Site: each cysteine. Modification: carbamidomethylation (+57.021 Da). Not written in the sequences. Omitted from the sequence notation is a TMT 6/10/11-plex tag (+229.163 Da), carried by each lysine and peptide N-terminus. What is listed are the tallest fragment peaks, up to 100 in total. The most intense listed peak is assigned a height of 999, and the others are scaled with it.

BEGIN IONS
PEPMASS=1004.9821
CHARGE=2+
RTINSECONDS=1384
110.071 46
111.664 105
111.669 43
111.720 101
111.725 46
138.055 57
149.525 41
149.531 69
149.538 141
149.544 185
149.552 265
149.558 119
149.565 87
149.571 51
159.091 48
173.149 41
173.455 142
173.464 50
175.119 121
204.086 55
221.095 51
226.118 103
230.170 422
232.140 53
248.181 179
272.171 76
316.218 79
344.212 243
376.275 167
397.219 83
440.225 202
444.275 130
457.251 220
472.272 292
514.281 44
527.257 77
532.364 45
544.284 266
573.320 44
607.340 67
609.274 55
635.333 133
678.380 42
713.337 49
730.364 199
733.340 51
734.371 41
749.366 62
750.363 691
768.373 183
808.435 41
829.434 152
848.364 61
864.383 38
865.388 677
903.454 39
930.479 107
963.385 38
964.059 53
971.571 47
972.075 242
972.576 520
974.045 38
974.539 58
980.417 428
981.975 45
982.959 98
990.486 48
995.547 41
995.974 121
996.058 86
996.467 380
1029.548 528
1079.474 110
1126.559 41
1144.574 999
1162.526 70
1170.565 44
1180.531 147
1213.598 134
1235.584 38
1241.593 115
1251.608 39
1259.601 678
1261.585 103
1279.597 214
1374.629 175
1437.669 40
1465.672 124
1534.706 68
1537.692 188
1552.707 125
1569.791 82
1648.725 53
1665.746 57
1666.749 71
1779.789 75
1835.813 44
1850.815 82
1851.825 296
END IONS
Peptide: NQYDN[Deamidated]DVTVWSPQGR (prob. 0.99)
Mods: deamidation on N5 | Share of listed intensity explained: 65% | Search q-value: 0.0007 | Measured neutral mass: 2007.950 Da | Residues whose order the peaks leave open: P12-Q13
Fragment annotation: 1144.574 is y10+, 750.363 is b4+, 1259.601 is y11+, 865.388 is b5+, 1029.548 is y9+, 980.417 is b6+, 230.170 is intact tag, 996.467 is precursor-NH3++, 472.272 is b2+, 544.284 is y5+, 344.212 is b1+, 457.251 is y4+, 1279.597 is b9+, 440.225 is y4-NH3+, 730.364 is y6+, 1537.692 is y13+, 1374.629 is y12+, 829.434 is y7+, 1180.531 is b8+, 635.333 is b3+, 444.275 is a2+, 1552.707 is b11+, 1465.672 is b10+, 175.119 is y1+, 995.974 is precursor-H2O++, 1241.593 is y11-H2O+, 1079.474 is b7+, 930.479 is y8+, 1261.585 is b9-H2O+, 226.118 is int PQ, 316.218 is a1+, 527.257 is y5-NH3+, 1666.749 is y14+ isotope, 1162.526 is b8-H2O+, 1534.706 is b11-H2O+, 607.340 is a3+, 848.364 is b5-NH3+, 1665.746 is y14+, 232.140 is y2+, 1648.725 is y14-NH3+, 733.340 is b4-NH3+, 713.337 is y6-NH3+, 159.091 is immonium W, 1126.559 is y10-H2O+, 1251.608 is a9+, 963.385 is b6-NH3+

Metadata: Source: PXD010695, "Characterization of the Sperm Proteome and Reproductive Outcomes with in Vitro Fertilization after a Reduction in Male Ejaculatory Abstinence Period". The sample is from Homo sapiens. Sample conditions: material: sperm from semen; clinical group: normal. Proteins were proteolysed with trypsin. Fragmentation was carried out by HCD, with Orbitrap Fusion as the instrument.